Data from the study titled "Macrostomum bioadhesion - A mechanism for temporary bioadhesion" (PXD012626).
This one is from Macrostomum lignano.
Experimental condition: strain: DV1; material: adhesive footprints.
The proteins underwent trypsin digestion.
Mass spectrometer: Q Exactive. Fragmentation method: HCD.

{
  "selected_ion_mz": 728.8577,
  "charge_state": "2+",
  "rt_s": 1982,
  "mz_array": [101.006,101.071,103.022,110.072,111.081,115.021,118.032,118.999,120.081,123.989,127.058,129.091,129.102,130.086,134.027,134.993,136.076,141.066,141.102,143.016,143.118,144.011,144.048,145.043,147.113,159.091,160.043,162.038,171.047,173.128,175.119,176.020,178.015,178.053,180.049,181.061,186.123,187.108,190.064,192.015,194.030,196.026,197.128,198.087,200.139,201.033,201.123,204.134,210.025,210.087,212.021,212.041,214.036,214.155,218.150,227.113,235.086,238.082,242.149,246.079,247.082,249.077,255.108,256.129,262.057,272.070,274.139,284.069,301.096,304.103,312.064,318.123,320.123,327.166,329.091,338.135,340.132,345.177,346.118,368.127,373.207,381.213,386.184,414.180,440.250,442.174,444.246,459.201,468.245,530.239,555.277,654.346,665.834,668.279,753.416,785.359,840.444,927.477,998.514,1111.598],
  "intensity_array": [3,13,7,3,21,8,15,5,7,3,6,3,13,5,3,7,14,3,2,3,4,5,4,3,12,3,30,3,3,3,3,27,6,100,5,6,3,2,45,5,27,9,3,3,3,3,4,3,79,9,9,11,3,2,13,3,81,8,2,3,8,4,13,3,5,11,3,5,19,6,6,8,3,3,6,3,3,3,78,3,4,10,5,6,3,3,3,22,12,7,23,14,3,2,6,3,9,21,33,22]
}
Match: [Carbamidomethyl]-C[Carbamidomethyl]QLASSVVSSYAK - more likely than not, 65%
Peak assignments: imm(Q) (101.071), y1-H2O (129.102), y1-NH3 (130.086), imm(Y) (136.076), y1 (147.113), a1 (190.064), y2-H2O (200.139), y2-NH3 (201.123), y2 (218.150), SSV-H2O internal (256.129), SSV internal (274.139), a2 (318.123), SSY-H2O internal (320.123), b2-NH3 (329.091), SSY internal (338.135), ASSV internal (345.177), b2 (346.118), SSVV internal (373.207), y3 (381.213), b3-NH3 (442.174), b3 (459.201), y4 (468.245), b4 (530.239), y5 (555.277), y6 (654.346), y7 (753.416), b7-H2O (785.359), y8 (840.444), y9 (927.477), y10 (998.514), y11 (1111.598)